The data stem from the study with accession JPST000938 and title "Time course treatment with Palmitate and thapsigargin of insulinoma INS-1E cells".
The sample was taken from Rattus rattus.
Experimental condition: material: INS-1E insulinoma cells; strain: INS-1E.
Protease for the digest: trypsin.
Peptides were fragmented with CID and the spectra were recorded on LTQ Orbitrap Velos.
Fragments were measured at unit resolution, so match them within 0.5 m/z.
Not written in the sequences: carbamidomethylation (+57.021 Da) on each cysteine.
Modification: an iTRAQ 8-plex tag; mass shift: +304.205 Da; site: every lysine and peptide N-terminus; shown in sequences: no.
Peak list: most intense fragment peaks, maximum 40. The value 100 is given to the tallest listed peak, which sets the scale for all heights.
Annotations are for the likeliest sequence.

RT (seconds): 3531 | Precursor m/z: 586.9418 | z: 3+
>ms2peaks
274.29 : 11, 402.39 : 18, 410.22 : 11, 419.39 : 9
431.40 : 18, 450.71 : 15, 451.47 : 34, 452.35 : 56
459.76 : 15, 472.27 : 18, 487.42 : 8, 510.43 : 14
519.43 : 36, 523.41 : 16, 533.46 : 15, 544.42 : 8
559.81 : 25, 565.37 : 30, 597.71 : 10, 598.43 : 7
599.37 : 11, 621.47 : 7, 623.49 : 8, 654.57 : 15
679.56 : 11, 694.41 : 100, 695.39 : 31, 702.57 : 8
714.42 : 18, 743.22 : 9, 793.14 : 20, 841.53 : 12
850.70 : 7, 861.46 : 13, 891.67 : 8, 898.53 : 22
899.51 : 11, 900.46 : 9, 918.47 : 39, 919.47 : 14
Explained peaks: 274.29 y2, 402.39 y3, 452.35 b1, 459.76 b5 2+, 523.41 y8 2+, 533.46 b6 2+, 565.37 y4, 597.71 b7 2+, 599.37 b2, 654.57 y10 2+, 679.56 b8 2+, 694.41 y5, 695.39 y5 isotope, 714.42 b3, 793.14 b10 2+, 841.53 y6, 861.46 b4, 898.53 y7, 899.51 y7 isotope, 918.47 b5, 919.47 b5 isotope
Call: M[Oxidation]FDM[Oxidation]GFEYQVR (prob. 99%)
Precursor error: -1.4 ppm | Measured neutral mass: 1757.804 Da | Residues the ladder does not order: none